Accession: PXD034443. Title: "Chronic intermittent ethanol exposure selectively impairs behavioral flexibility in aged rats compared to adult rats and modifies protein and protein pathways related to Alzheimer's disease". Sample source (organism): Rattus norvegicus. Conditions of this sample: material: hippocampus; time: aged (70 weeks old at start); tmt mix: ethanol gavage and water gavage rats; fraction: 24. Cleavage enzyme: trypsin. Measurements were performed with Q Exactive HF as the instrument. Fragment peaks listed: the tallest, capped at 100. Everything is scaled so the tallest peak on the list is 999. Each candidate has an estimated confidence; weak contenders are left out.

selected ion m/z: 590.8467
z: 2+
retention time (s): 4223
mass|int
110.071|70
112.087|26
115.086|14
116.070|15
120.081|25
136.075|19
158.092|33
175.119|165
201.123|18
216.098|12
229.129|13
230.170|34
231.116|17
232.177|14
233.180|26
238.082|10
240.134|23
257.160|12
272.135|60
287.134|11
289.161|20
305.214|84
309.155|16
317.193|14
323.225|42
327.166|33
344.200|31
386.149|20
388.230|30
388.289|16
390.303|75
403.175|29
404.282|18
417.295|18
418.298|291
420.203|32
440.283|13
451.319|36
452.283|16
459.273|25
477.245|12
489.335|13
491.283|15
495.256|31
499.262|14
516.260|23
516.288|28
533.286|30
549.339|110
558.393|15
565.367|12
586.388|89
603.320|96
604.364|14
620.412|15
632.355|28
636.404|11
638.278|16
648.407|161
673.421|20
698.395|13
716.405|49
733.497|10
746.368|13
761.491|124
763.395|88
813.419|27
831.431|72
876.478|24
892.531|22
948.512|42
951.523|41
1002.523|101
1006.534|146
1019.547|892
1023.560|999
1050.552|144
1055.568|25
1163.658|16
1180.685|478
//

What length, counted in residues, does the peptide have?
Length: 7 residues.

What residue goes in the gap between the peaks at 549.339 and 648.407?
With a residue mass of 99.068, valine (V) matches the gap of 99.068.

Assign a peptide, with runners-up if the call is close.
[+304.2071]-IMVLMNR [almost certain]

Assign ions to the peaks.
112.087: immonium R-NH3 | 158.092: y1-NH3 | 175.119: y1 | 272.135: y2-NH3 | 289.161: y2 | 305.214: intact tag | 344.200: int. MVL | 390.303: a1 | 403.175: y3-NH3 | 418.298: b1 | 420.203: y3 | 516.260: y4-NH3 | 533.286: y4 | 549.339: b2 | 620.412: a3 | 632.355: y5 | 648.407: b3 | 733.497: a4 | 746.368: y6-NH3 | 761.491: b4 | 763.395: y6 | 892.531: b5 | 1180.685: prec

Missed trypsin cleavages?
Zero missed sites.

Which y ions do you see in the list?
y1, y2, y3, y4, y5 and y6.